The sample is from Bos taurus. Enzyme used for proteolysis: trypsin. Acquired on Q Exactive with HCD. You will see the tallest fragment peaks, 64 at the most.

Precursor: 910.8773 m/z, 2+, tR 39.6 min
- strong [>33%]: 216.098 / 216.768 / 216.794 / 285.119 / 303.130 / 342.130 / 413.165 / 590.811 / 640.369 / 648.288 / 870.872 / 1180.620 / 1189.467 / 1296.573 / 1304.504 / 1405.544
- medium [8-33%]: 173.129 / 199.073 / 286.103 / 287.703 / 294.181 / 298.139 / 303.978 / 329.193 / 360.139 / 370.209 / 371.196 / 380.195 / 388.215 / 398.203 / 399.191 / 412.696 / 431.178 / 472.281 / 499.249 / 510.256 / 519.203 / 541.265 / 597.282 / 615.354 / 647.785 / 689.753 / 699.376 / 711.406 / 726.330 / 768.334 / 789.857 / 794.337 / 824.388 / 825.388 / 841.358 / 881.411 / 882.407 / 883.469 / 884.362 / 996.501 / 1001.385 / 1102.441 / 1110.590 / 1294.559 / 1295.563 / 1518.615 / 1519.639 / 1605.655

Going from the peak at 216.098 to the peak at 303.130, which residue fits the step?
The step is 87.032; serine (S) has residue mass 87.032 and matches it.

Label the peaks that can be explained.
294.181	y2 +FK
510.256	y4 +SE
597.282	y5 +S
726.330	y6 +E
841.358	y7 +D
1001.385	y8 +C[Carbamidomethyl]
1102.441	y9 +T
1189.467	y10 +S
1304.504	y11 +D
1405.544	y12 +T
1518.615	y13 +L
1605.655	y14 +S
216.098	b2 +TN
303.130	b3 +S
794.337	y14-18(2+)
199.073	b2-17
285.119	b3-18
286.103	b3-17
398.203	b4-18
399.191	b4-17
499.249	b5-18

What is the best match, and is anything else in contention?
TNSLTDSTC[Carbamidomethyl]DESSEFK, 99%